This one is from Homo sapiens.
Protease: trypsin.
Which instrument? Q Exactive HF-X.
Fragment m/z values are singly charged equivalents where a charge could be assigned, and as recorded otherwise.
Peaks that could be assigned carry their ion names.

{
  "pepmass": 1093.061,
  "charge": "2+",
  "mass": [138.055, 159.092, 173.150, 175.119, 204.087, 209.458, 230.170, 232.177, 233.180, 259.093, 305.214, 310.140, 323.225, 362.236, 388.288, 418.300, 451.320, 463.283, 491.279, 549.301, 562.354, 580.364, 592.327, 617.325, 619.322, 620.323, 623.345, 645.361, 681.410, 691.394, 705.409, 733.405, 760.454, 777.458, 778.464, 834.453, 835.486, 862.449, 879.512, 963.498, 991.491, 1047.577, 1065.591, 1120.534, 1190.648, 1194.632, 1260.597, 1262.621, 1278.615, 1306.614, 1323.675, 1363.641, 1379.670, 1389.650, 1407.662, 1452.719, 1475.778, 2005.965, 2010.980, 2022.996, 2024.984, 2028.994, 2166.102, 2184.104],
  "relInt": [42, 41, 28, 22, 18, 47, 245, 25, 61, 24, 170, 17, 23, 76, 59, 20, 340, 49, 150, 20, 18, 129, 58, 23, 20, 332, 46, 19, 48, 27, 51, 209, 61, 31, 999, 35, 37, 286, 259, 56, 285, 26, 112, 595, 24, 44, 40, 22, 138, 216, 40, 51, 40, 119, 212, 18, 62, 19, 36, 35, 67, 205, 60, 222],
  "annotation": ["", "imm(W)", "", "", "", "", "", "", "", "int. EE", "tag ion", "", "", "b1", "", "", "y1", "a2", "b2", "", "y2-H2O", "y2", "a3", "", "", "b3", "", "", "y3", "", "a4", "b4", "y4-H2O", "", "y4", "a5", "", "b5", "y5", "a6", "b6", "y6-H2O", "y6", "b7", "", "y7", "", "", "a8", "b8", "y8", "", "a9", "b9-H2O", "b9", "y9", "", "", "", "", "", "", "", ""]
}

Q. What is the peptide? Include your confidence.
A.
* (tmtpro)-GEELEEEWTPTEK(tmtpro), 0.99

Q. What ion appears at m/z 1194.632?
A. The peak at m/z 1194.632 is the ion y7, which here means the last 7 residues (EWTPTEK), charge 1+.

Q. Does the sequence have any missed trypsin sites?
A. No, none.

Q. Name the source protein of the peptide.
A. Adipocyte enhancer-binding protein 1 (AEBP1, Q8IUX7), residues 370 to 382.